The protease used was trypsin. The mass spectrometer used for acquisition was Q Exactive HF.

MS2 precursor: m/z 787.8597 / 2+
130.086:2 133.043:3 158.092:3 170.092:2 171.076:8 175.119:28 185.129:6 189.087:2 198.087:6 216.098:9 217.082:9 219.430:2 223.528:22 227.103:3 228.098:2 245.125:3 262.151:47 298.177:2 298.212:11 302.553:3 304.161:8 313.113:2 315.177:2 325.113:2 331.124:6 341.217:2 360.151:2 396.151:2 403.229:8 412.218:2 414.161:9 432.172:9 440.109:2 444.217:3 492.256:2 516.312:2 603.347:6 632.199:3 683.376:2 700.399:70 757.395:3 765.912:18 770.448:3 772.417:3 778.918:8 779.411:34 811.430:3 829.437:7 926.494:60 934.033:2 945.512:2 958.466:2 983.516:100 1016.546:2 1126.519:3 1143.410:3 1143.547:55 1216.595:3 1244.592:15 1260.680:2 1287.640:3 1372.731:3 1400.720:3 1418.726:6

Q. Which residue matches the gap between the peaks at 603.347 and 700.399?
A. It works out to 97.052, which fits proline (P) (residue mass 97.053).

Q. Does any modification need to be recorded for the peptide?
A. Yes, the peptide has carbamidomethylation on C5.

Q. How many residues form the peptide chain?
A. 14 residues long.

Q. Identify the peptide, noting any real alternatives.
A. TDNTC[Carbamidomethyl]GPEPSLVER
Match probability: 99%

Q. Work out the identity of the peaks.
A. 133.043 (immonium C(cam)), 158.092 (y1-NH3), 175.119 (y1), 189.087 (a2), 198.087 (internal NT-H2O), 216.098 (internal NT), 217.082 (b2), 227.103 (internal PE), 298.177 (internal PSL), 304.161 (y2), 313.113 (b3-H2O), 331.124 (b3), 403.229 (y3), 414.161 (b4-H2O), 432.172 (b4), 492.256 (y9²⁺), 516.312 (y4), 603.347 (y5), 632.199 (b6-NH3), 683.376 (y6-NH3), 700.399 (y6), 811.430 (y7-H2O), 829.437 (y7), 926.494 (y8), 983.516 (y9), 1126.519 (y10-NH3), 1143.547 (y10), 1244.592 (y11)